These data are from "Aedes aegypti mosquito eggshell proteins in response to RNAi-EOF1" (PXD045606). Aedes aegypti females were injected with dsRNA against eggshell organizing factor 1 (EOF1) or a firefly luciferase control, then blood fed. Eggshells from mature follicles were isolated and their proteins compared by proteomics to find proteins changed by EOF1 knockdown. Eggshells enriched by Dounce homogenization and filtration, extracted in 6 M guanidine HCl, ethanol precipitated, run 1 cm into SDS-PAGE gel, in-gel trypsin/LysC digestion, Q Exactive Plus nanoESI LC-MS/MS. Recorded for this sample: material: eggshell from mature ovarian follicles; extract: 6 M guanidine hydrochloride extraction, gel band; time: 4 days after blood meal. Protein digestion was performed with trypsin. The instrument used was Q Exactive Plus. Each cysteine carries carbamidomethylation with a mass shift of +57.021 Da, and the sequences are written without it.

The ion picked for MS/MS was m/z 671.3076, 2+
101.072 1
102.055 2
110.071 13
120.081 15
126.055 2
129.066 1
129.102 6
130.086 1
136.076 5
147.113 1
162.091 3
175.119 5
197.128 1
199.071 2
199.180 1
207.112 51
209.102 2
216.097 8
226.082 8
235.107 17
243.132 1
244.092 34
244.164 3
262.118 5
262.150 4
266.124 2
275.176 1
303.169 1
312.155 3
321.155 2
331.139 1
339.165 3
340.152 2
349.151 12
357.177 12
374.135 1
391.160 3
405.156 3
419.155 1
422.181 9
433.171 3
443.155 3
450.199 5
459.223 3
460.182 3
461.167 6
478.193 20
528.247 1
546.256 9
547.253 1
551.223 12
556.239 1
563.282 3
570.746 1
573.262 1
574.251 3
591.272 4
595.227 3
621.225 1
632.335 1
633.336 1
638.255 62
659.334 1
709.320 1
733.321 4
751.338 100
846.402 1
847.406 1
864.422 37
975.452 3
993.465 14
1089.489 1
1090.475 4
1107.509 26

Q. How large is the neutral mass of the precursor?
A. Using (m/z − 1.00728) × 2, the mass is 1340.601 Da.

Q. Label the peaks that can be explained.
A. 102.055: immonium E, 120.081: immonium F, 175.119: y1, 207.112: a2, 216.097: int NE-CO, 226.082: int NE-H2O, 235.107: b2, 243.132: int EI, 244.092: int NE, 262.118: int FN, 262.150: y2, 321.155: a3, 331.139: b3-H2O, 339.165: int NEI-H2O, 349.151: b3, 357.177: int NEI, 391.160: int FNE, 405.156: y3-NH3, 422.181: y3, 450.199: a4, 460.182: b4-H2O, 461.167: b4-NH3, 478.193: b4, 551.223: y4, 563.282: a5, 573.262: b5-H2O, 574.251: b5-NH3, 591.272: b5, 621.225: y5-NH3, 638.255: y5, 733.321: y6-H2O, 751.338: y6, 864.422: y7, 975.452: y8-H2O, 993.465: y8, 1089.489: y9-H2O, 1090.475: y9-NH3, 1107.509: y9

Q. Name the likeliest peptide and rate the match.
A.
1) SFNEILSECSR: 0.99

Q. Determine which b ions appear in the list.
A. b2, b3, b4 and b5.

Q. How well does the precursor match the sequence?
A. The deviation from the calculated m/z of 671.3088 is -1.8 ppm.

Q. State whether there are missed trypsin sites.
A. The peptide contains none.